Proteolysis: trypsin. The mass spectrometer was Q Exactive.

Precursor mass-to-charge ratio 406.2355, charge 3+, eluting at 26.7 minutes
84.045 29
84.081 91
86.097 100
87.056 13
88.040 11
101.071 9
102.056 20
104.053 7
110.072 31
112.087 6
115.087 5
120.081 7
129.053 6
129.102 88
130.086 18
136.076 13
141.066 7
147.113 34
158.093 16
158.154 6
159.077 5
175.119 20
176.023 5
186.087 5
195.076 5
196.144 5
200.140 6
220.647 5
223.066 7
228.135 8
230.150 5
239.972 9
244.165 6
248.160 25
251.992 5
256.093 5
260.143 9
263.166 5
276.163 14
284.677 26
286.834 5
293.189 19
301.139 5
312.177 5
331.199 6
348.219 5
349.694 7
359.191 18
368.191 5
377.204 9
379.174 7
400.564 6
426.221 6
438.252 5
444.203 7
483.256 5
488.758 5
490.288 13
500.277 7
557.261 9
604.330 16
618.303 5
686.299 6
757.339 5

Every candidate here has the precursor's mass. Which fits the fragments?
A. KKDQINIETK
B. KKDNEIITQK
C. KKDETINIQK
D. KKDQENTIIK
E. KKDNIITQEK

The peptide is KKDQINIETK (A). Matched b and y ion counts: 6 for A, 2 for B, 2 for C, 3 for D and 2 for E.

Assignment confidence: confident
Fragment matches: 86.097 imm(L/I), 84.081 imm(K-NH3), 129.102 b2++, 147.113 y1, 84.045 imm(E-H2O), 248.160 y2, 102.056 imm(E), 130.086 y1-NH3, 359.191 y3-H2O, 604.330 y5, 490.288 y4, 87.056 imm(N), 88.040 imm(D), 377.204 y3, 101.071 imm(Q), 400.564 prec-NH3+++, 483.256 b4-NH3, 230.150 y2-H2O